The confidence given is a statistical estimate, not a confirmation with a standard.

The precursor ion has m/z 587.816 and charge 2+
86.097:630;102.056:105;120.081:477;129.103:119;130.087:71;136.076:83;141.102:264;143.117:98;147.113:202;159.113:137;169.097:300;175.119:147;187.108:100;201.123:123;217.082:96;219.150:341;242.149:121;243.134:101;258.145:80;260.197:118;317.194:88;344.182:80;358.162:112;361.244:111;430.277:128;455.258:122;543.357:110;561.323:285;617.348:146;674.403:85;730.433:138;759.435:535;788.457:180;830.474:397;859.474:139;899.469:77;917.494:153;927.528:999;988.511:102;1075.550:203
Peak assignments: 147.11 [y1] | 260.20 [y2] | 361.24 [y3] | 561.32 [y5] | 674.40 [y6] | 788.46 [y7] | 917.49 [y8] | 258.15 [b3] | 129.10 [y1-H2O] | 130.09 [y1-NH3] | 344.18 [internal-ETL] | 86.10 [imm(L/I)] | 102.06 [imm(E)]
Possible sequences:
- SGLENIAETLK - 90%
Mods: none
Molecular formula: C50H87N13O19
Calculated mass: 1173.6241 Da
Share of listed intensity explained: 28%
Cleavages seen: 7 of 10
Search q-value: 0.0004
Protein: poly(A)-specific ribonuclease (BJF96_g4533, A0A2J8C5J9)
Organism: Verticillium dahliae

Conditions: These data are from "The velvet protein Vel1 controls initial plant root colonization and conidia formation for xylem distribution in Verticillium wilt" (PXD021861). The sample was taken from Verticillium dahliae JR2. Protease for the digest: trypsin. The peptides were measured on Q Exactive HF. Where isotope peaks gave a fragment's charge, it was converted to its singly charged m/z.